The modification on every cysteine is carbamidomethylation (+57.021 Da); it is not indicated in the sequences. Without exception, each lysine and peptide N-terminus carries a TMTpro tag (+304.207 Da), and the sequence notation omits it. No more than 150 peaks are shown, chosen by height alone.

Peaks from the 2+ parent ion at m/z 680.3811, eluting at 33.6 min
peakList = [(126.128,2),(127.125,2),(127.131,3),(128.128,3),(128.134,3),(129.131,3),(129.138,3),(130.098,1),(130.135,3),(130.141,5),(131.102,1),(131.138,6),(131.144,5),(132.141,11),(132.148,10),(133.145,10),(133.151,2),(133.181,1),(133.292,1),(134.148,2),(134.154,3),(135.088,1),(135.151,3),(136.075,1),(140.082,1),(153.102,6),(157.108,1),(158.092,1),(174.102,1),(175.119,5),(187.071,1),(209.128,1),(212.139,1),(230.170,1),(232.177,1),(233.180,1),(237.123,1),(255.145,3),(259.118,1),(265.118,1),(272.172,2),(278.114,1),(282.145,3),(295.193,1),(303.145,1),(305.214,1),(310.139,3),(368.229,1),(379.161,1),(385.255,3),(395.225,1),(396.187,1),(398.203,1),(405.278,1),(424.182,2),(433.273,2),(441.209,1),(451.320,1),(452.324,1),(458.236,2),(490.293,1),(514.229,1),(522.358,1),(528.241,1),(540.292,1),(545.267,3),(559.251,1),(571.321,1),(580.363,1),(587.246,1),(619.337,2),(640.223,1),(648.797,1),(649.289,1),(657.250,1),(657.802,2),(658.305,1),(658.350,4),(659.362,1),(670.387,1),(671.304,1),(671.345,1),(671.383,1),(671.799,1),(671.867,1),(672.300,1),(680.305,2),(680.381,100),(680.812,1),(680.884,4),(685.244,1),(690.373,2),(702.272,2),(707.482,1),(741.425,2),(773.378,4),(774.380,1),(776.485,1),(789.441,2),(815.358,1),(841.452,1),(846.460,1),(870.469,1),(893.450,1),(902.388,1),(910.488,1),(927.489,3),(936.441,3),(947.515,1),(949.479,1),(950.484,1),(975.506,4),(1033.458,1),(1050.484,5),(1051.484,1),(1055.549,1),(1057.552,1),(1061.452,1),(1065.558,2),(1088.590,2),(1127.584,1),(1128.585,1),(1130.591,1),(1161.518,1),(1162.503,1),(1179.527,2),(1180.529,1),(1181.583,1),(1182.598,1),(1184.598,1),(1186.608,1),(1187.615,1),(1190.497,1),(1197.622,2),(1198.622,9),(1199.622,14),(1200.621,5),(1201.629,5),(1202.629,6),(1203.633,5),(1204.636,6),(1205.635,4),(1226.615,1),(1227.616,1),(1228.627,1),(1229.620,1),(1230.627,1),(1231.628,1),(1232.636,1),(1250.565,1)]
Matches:
- QGEAVGELPR | 0.99
Theoretical neutral mass: 1358.7479 Da
Mass error: -0.2 ppm
Taxon: Mus musculus
Measured neutral mass: 1358.748 Da
Order taken from the database: none
Peak assignments: tag reporter = 126.128 | tag reporter = 127.125 | tag reporter = 127.131 | tag reporter = 128.128 | tag reporter = 128.134 | tag reporter = 129.131 | tag reporter = 129.138 | tag reporter = 130.135 | tag reporter = 130.141 | tag reporter = 131.138 | tag reporter = 131.144 | tag reporter = 132.141 | tag reporter = 132.148 | tag reporter = 133.145 | tag reporter = 133.151 | tag reporter = 134.148 | tag reporter = 134.154 | tag reporter = 135.151 | y(1)-H2O = 157.108 | y(1)-NH3 = 158.092 | y(1) = 175.119 | y(2)-NH3 = 255.145 | y(2) = 272.172 | whole tag = 305.214 | y(3)-NH3 = 368.229 | y(3) = 385.255 | a(1) = 405.278 | b(1) = 433.273 | b(2) = 490.293 | y(5) = 571.321 | b(3) = 619.337 | y(6) = 670.387 | precursor-NH3++ = 671.867 | precursor++ = 680.381 | precursor++ iso1 = 680.884 | b(4) = 690.373 | y(7) = 741.425 | b(5) = 789.441 | b(6) = 846.460 | y(8) = 870.469 | y(9) = 927.489 | a(7) = 947.515 | b(7) = 975.506 | b(8) = 1088.590

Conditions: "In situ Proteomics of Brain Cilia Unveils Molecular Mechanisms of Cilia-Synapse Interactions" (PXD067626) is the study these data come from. Taxonomy: Mus musculus. Conditions of this sample: extract: streptavidin-enriched biotinylated proteins; fraction: fraction 1. The proteins underwent trypsin digestion. Fragment ions were generated by HCD.